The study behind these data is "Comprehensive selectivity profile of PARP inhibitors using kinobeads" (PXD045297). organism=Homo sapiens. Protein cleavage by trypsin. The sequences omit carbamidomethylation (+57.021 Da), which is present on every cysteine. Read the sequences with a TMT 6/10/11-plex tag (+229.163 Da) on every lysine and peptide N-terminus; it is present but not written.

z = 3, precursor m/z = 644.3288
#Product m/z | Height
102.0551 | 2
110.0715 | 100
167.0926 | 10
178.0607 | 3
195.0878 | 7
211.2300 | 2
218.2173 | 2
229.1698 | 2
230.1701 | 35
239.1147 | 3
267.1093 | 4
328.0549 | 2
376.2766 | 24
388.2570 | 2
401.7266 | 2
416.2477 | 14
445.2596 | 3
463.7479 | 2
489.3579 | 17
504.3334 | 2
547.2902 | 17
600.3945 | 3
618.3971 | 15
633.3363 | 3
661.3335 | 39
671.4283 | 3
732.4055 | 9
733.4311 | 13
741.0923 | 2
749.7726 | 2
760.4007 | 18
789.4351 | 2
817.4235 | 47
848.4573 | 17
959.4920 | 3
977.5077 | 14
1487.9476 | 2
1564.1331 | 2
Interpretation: WMNVGHEDDELK, 0.99
Modifications: only the fixed ones
Elemental formula: C79[13C]8H133N19[15N]2O26S
Monoisotopic mass: 1929.9660 Da
Precursor error: -0.8 ppm
Backbone bonds with an ion: 11 of 11
Source protein: Serine/threonine-protein kinase MARK2 (MARK2, Q7KZI7)
Labelled peaks: 376.2766: y1+, 489.3579: y2+, 618.3971: y3+, 733.4311: y4+, 848.4573: y5+, 977.5077: y6+, 416.2477: b1+, 547.2902: b2+, 661.3335: b3+, 760.4007: b4+, 817.4235: b5+, 600.3945: y3-H2O+, 959.4920: y6-H2O+, 388.2570: a1+, 633.3363: a3+, 732.4055: a4+, 167.0926: internal-GH-CO, 195.0878: internal-GH, 239.1147: internal-HE-CO, 267.1093: internal-HE, 102.0551: Imm-E, 110.0715: Imm-H, 230.1701: intact tag